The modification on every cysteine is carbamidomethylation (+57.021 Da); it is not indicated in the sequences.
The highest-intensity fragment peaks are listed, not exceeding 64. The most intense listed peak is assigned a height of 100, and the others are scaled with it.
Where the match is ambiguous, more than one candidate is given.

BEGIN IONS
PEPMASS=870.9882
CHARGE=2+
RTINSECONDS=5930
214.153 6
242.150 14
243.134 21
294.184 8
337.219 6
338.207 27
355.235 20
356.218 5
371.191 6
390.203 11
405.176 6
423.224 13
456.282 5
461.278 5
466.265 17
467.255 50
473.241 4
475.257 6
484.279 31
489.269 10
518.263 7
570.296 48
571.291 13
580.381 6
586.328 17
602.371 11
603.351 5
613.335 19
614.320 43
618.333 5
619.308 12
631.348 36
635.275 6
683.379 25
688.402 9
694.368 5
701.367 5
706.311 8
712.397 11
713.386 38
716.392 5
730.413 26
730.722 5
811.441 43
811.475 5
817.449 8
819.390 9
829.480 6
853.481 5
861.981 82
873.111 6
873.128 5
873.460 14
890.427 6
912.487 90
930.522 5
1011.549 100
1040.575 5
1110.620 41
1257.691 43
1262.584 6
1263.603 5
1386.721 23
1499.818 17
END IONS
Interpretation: QILEFVVTQLFEFK 99%
Chemical formula: C85H129N17O22
Backbone bonds with an ion: 11 of 13
Residues the ladder does not order: Q1-I2, F13-K14
Fragment ions: a2 (214.153) | b2 (242.150) | internal LE (243.134) | y2 (294.184) | b3-H2O (337.219) | b3-NH3 (338.207) | b3 (355.235) | internal ILE (356.218) | internal LEF (390.203) | y3 (423.224) | a4 (456.282) | b4-H2O (466.265) | b4-NH3 (467.255) | internal EFVV (475.257) | b4 (484.279) | internal LEFV (489.269) | internal QLFE (518.263) | y4 (570.296) | a5 (603.351) | b5-H2O (613.335) | b5-NH3 (614.320) | b5 (631.348) | y5 (683.379) | b6-H2O (712.397) | b6-NH3 (713.386) | b6 (730.413) | y6 (811.441) | b7-H2O (811.475) | b7 (829.480) | precursor-H2O^2+ (861.981) | y7 (912.487) | b8 (930.522) | y8 (1011.549) | b9-H2O (1040.575) | y9 (1110.620) | y10 (1257.691) | y11 (1386.721) | y12 (1499.818)

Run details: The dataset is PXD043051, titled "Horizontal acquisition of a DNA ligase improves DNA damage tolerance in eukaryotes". Source species: Adineta vaga. Sample conditions: material: whole animal soluble protein extract. Enzymatic digestion was performed using trypsin. The instrument used was timsTOF Pro.